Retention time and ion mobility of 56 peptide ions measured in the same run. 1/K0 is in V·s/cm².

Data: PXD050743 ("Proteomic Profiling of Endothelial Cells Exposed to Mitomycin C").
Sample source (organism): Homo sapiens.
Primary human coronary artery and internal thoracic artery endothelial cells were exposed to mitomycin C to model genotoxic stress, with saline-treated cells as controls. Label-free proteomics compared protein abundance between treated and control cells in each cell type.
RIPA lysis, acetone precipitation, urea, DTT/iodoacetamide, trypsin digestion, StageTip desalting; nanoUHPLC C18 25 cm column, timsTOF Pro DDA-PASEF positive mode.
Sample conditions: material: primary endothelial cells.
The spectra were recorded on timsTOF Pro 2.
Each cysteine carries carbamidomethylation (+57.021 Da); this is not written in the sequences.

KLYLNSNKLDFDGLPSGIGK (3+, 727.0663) RT 40.9 min; 1/K0 = 0.907
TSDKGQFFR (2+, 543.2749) RT 11.6 min; 1/K0 = 0.861
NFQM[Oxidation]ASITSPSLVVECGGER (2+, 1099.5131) RT 37.0 min; 1/K0 = 1.200
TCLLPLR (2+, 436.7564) RT 25.3 min; 1/K0 = 0.805
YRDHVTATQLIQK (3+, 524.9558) RT 14.3 min; 1/K0 = 0.782
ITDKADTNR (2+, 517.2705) RT 5.4 min; 1/K0 = 0.864
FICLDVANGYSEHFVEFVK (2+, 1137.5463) RT 54.7 min; 1/K0 = 1.296
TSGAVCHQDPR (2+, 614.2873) RT 5.7 min; 1/K0 = 0.933
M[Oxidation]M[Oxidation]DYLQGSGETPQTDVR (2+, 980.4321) RT 19.0 min; 1/K0 = 1.116
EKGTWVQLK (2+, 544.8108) RT 17.5 min; 1/K0 = 0.871
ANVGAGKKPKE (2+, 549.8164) RT 2.7 min; 1/K0 = 0.866
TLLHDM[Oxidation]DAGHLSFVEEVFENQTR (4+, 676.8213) RT 50.3 min; 1/K0 = 0.952
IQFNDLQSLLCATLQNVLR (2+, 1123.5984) RT 64.2 min; 1/K0 = 1.225
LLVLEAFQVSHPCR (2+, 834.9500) RT 46.8 min; 1/K0 = 1.134
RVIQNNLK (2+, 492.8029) RT 7.5 min; 1/K0 = 0.846
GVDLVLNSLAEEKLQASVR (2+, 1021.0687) RT 48.8 min; 1/K0 = 1.266
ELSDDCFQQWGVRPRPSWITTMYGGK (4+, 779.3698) RT 49.3 min; 1/K0 = 0.957
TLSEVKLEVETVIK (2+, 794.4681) RT 41.4 min; 1/K0 = 1.078
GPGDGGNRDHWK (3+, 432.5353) RT 6.1 min; 1/K0 = 0.706
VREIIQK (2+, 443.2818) RT 8.3 min; 1/K0 = 0.805
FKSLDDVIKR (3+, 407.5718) RT 21.0 min; 1/K0 = 0.720
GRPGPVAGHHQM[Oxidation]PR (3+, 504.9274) RT 5.5 min; 1/K0 = 0.849
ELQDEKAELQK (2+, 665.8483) RT 9.8 min; 1/K0 = 0.953
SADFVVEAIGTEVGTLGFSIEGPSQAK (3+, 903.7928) RT 62.0 min; 1/K0 = 1.107
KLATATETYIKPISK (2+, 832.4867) RT 18.5 min; 1/K0 = 1.089
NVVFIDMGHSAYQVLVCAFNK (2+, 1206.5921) RT 61.0 min; 1/K0 = 1.379
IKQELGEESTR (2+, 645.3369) RT 7.9 min; 1/K0 = 0.934
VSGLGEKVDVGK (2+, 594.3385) RT 13.7 min; 1/K0 = 0.907
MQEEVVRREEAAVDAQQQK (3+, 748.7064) RT 14.2 min; 1/K0 = 0.936
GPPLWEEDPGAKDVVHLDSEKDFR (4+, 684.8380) RT 35.7 min; 1/K0 = 0.922
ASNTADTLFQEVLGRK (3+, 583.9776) RT 49.0 min; 1/K0 = 0.836
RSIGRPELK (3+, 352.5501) RT 8.1 min; 1/K0 = 0.723
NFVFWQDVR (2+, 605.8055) RT 47.1 min; 1/K0 = 0.903
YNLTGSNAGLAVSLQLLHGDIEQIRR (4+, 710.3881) RT 55.0 min; 1/K0 = 0.936
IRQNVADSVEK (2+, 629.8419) RT 8.5 min; 1/K0 = 0.946
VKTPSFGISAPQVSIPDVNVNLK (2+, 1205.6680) RT 52.8 min; 1/K0 = 1.275
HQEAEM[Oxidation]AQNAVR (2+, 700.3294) RT 6.4 min; 1/K0 = 0.947
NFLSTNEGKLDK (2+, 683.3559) RT 17.9 min; 1/K0 = 0.981
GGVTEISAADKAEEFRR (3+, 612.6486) RT 18.3 min; 1/K0 = 0.873
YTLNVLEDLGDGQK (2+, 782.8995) RT 48.2 min; 1/K0 = 1.037
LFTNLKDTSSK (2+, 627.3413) RT 15.4 min; 1/K0 = 0.954
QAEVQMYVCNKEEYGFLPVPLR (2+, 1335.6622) RT 52.8 min; 1/K0 = 1.363
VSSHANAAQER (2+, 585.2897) RT 4.0 min; 1/K0 = 0.861
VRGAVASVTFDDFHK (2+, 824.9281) RT 24.2 min; 1/K0 = 1.067
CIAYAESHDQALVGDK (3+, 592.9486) RT 17.5 min; 1/K0 = 0.864
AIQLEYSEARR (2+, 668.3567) RT 16.3 min; 1/K0 = 0.979
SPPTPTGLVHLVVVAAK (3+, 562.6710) RT 51.0 min; 1/K0 = 0.859
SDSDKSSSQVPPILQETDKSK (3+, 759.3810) RT 21.0 min; 1/K0 = 1.005
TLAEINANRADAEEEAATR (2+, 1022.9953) RT 17.7 min; 1/K0 = 1.164
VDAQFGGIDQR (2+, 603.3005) RT 19.0 min; 1/K0 = 0.910
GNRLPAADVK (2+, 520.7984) RT 9.8 min; 1/K0 = 0.882
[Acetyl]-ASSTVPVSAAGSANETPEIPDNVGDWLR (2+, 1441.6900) RT 57.2 min; 1/K0 = 1.479
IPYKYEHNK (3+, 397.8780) RT 7.0 min; 1/K0 = 0.702
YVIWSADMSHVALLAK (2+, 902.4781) RT 51.8 min; 1/K0 = 1.186
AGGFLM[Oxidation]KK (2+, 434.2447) RT 8.8 min; 1/K0 = 0.776
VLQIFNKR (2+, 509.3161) RT 20.9 min; 1/K0 = 0.867